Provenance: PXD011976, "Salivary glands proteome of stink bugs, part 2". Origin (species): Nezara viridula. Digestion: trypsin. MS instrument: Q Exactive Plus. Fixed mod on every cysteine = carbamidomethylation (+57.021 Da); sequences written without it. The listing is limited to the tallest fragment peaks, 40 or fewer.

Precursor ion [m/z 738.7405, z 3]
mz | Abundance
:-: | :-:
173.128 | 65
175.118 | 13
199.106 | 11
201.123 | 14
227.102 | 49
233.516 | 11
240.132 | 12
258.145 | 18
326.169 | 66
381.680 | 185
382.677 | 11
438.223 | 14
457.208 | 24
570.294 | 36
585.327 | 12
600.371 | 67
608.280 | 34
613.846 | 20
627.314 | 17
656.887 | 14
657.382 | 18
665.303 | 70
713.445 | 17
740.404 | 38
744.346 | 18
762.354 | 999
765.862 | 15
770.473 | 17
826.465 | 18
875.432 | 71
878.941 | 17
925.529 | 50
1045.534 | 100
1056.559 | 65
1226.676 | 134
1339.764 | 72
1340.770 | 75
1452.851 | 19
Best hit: KTSLGLPEVMLGLLPGSGGTMR (very high, 99%)
Calculated mass: 2213.1912 Da
Explained intensity: 94%
Backbone bonds with an ion: 11 of 21
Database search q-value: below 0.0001
From protein: Trifunctional enzyme subunit alpha, mitochondrial (NEZAVI_LOCUS6048, A0A9P0H5L4)
Position in protein: 164-185
Species: Nezara viridula
Neutral mass: 2213.200 Da
Order not shown by the fragments: K1-L6, P7-E8, S17-M21
Assigned peaks: internal-SL-28 173.128 | y1 175.118 | internal-PE-28 199.106 | internal-SL 201.123 | internal-PE 227.102 | internal-SLG-18 240.132 | internal-SLG 258.145 | internal-PEV 326.169 | y8^2+ 381.680 | y9^2+ 438.223 | internal-PEVM 457.208 | internal-PEVML 570.294 | b11^2+ 585.327 | b6 600.371 | y6 608.280 | b12^2+ 613.846 | internal-PEVMLG 627.314 | y7 665.303 | y8-18 744.346 | y8 762.354 | b8 826.465 | y9 875.432 | b9 925.529 | y11 1045.534 | b10 1056.559 | b12 1226.676 | b13 1339.764 | b13 isotope 1340.770 | b14 1452.851